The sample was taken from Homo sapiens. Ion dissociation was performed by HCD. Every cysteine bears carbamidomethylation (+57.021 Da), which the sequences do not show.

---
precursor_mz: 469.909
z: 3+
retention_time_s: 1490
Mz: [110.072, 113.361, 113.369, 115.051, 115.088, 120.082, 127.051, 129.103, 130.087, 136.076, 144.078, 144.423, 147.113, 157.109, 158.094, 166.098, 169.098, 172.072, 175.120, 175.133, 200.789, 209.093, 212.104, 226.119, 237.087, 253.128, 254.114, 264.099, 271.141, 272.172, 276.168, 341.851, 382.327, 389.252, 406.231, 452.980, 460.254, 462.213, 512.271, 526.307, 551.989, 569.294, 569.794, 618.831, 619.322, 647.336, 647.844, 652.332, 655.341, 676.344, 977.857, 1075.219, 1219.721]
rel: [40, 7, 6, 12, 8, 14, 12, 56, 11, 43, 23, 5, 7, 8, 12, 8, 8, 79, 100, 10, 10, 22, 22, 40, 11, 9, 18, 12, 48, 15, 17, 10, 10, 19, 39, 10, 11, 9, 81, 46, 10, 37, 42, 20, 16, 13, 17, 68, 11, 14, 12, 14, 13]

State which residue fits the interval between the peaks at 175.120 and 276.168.
Difference 101.048, in line with threonine (T) (residue mass 101.048).

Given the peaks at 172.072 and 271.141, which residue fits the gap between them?
Spacing 99.069 -> valine (V), residue mass 99.068.

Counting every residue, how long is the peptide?
12 amino acid residues.

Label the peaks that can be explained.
[(110.072, "immonium H"), (144.078, "a2"), (157.109, "y1-H2O"), (158.094, "y1-NH3"), (172.072, "b2"), (175.120, "y1"), (212.104, "int NP"), (253.128, "b3-H2O"), (254.114, "b3-NH3"), (271.141, "b3"), (276.168, "y2"), (389.252, "y3"), (406.231, "y6++"), (512.271, "y8++"), (526.307, "y4"), (569.294, "y9++"), (569.794, "y9++ iso1"), (618.831, "y10++"), (647.336, "y11++")]

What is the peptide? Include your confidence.
NGVNPDREHLTR
Estimated probability: 99%

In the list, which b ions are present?
b2 and b3.

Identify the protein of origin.
Tubby-related protein 2 (TULP2, O00295), residues 367 to 378.

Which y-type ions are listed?
y1, y2, y3, y4, y6, y8, y9, y10 and y11.